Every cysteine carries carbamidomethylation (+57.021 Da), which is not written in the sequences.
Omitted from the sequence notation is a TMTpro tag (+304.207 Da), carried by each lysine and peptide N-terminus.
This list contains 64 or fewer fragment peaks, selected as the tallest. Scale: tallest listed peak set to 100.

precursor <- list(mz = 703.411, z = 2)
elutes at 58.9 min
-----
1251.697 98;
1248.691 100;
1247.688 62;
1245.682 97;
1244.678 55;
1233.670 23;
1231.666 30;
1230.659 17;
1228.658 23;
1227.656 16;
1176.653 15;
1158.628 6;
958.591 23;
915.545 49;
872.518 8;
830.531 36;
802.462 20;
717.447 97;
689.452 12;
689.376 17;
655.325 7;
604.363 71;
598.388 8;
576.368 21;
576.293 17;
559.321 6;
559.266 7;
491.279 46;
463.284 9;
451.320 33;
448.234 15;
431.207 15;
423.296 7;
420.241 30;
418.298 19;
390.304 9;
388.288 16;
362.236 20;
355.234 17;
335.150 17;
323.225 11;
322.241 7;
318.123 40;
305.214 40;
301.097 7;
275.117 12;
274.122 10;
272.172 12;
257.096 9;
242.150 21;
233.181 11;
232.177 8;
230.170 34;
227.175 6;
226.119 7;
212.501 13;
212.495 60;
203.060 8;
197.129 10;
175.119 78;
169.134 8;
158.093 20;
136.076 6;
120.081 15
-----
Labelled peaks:
y1 +R: 175.12
y2 +C: 335.15
y3 +L: 448.23
y4 +Q: 576.29
y5 +L: 689.38
y6 +L: 802.46
y7 +L: 915.55
b1 +G: 362.24
b2 +E: 491.28
b3 +L: 604.36
b4 +L: 717.45
b5 +L: 830.53
b6 +Q: 958.59
y1-NH3: 158.09
y2-NH3: 318.12
y3-NH3: 431.21
y4-NH3: 559.27
a2: 463.28
a3: 576.37
a4: 689.45
internal LLQ: 355.23
whole tag: 305.21
Top candidate: GELLLQLCR (high, 99%)
PTMs: only the fixed ones; Calculated mass: 1404.8084 Da; Precursor neutral mass: 1404.807 Da; Residues the ladder does not order: none

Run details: In terms of species, the sample is from Rattus norvegicus. Conditions of this sample: material: whole brain. Proteins were digested with trypsin. Acquired on Orbitrap Fusion with HCD.